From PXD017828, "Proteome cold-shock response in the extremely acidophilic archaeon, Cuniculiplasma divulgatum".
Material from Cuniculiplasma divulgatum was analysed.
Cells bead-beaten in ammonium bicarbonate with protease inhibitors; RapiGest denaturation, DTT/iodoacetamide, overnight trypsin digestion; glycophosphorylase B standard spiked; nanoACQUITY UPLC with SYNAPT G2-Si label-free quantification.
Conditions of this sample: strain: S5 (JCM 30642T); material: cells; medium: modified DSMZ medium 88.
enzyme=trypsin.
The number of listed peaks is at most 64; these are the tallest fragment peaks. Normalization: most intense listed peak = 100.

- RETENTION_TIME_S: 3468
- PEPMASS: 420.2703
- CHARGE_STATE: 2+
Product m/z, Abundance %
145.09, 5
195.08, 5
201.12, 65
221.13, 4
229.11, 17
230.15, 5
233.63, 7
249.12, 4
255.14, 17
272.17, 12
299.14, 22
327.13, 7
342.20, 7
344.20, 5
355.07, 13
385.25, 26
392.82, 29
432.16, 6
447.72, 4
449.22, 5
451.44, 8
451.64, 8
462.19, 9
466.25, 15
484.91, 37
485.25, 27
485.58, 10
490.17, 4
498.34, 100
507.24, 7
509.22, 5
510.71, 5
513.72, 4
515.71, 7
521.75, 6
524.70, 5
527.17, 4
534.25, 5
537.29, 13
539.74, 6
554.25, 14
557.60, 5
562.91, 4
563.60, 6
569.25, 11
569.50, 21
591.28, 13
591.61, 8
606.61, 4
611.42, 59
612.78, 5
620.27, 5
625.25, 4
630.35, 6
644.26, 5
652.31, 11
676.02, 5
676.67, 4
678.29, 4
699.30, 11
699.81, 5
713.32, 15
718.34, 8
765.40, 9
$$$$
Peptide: DLIILPR
Estimated confidence: 50%
Runners-up: DLIIIPR (confidence 50%)
The I/L forms fit the peaks equally well.
Precursor neutral mass: 838.526 Da
Identified fragments under the best match: y4 = 498.34 | a2 = 201.12 | y5 = 611.42 | y3 = 385.25 | b2 = 229.11 | y2-NH3 = 255.14 | y2 = 272.17 | b3 = 342.20